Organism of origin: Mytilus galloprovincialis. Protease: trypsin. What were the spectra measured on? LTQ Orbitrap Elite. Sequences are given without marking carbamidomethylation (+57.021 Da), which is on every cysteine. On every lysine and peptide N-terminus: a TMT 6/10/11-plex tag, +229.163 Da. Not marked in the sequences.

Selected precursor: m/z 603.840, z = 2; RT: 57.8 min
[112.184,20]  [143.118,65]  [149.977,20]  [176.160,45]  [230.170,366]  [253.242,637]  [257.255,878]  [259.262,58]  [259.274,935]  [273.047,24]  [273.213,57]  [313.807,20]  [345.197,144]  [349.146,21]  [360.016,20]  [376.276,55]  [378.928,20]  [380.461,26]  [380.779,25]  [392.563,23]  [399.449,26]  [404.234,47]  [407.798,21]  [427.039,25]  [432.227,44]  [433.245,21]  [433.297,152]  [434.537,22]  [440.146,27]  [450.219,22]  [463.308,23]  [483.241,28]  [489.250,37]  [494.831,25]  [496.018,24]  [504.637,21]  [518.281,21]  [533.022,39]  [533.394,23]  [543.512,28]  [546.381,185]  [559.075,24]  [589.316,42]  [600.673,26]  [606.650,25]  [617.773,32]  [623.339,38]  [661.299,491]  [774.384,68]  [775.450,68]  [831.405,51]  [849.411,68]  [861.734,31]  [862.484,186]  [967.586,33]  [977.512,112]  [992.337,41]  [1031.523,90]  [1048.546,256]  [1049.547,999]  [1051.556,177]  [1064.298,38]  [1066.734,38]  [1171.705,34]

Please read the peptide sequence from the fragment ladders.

The precursor ion at m/z 603.840 carries charge 2+, so its neutral mass is 1205.665 Da.

For the y series, read from the C-terminus and start from water plus a proton (19.018):
y1 376.276: +357.258 = K(+229.16)
y2 433.297: +57.021 = G
y3 546.381: +113.084 = L/I
y? 775.450: +229.069 = a gap, perhaps D + N
y? 862.484: +87.034 = S
End of the y ladder to MH+: 344.19 = D with the terminal +229.16

b series | from N-terminus | start H+ (1.007):
b1 345.197: +344.190 = D with the terminal +229.16
b2 432.227: +87.030 = S
b3 489.250: +57.023 = G
b5 661.299: +172.049 = a gap, perhaps D + G
b6 774.384: +113.085 = L/I
b7 831.405: +57.021 = G
Gap from the last b ion to MH+ - H2O: 357.26 = K(+229.16)

Result: DSG<gap 172.049>LGK, incomplete where a mass is shown. L stands for leucine or isoleucine, which have the same mass.

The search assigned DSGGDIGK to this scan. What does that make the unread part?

172.049 = GD (calculated 172.048)
The peptide's calculated mass is 1205.666 Da.

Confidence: 98%
Fragment matches:
230.170 → cleaved tag
345.197 → b1
376.276 → y1
404.234 → a2
432.227 → b2
433.297 → y2
489.250 → b3
546.381 → y3
661.299 → b5
774.384 → b6
775.450 → y6
831.405 → b7
862.484 → y7